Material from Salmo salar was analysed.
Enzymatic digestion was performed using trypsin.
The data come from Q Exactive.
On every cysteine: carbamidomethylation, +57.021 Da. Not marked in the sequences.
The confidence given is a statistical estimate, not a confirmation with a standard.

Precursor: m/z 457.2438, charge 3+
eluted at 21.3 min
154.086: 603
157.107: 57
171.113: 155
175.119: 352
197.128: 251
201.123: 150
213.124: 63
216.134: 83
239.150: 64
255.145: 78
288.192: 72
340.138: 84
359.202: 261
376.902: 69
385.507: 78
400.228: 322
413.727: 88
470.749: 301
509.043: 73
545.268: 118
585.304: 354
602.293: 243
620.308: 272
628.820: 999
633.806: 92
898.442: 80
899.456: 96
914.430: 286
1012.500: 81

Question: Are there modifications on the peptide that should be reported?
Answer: No, none.

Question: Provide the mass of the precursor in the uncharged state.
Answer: It is 1368.710 Da, since (m/z − 1.00728) × 3 gives that value.

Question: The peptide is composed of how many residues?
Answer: Residues: 13.

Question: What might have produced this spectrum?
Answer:
  LSVRPSQGGESPR (high, 99%)

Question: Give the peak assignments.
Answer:
ion	m/z
y(12)^2	628.82
y(11)^2	585.30
y(1)	175.12
y(9)	914.43
y(12)-17^2	620.31
y(3)	359.20
y(6)	602.29
b(2)	201.12
y(5)	545.27
y(2)-17	255.15
y(1)-18	157.11

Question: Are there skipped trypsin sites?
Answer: The peptide contains none.

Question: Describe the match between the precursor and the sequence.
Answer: The calculated value is m/z 457.2443, and the resulting error is -1.0 ppm.

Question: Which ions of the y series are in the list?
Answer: y1, y3, y5, y6, y9, y11 and y12.